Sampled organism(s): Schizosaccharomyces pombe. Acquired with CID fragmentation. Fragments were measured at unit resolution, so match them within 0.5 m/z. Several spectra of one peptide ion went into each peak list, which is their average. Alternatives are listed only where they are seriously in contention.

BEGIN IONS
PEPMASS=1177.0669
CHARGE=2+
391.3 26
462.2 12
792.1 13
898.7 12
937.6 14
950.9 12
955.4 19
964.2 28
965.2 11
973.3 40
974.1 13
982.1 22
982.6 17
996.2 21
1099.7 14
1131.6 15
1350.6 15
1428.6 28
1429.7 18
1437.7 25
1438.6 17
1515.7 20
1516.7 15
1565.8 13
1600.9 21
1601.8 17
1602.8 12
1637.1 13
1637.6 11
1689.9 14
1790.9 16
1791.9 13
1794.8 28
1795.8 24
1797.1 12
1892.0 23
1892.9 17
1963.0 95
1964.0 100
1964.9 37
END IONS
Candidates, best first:
  FGASPVGTAQSRPTASSSTTAPSST [99%]
Modified residues: none | Molecular formula: C97H157N29O39 | Explained intensity: 69% | Bonds covered: 10 of 24 | Protein match: Tetra-spanning protein 1 (tts1, Q9Y7Z5) | Protein's organism: Schizosaccharomyces pombe | Order not shown by the fragments: F1-V6, G7-A9, R12-A15, P22-T25
Fragment matches: y4 (391.3), y5 (462.2), b21-H2O++ (973.3), b21++ (982.1), y21++ or y11 (996.2), a12 (1131.6), y14 (1350.6), b15 (1428.6), b15 13C (1429.7), y15 (1437.7), y15 13C (1438.6), b16 (1515.7), b16 13C (1516.7), y16 (1565.8), b18 (1689.9), b19 (1790.9), b19 13C (1791.9), y19 (1794.8), y19 13C (1795.8), b20 (1892.0), b20 13C (1892.9), b21 (1963.0), b21 13C (1964.0)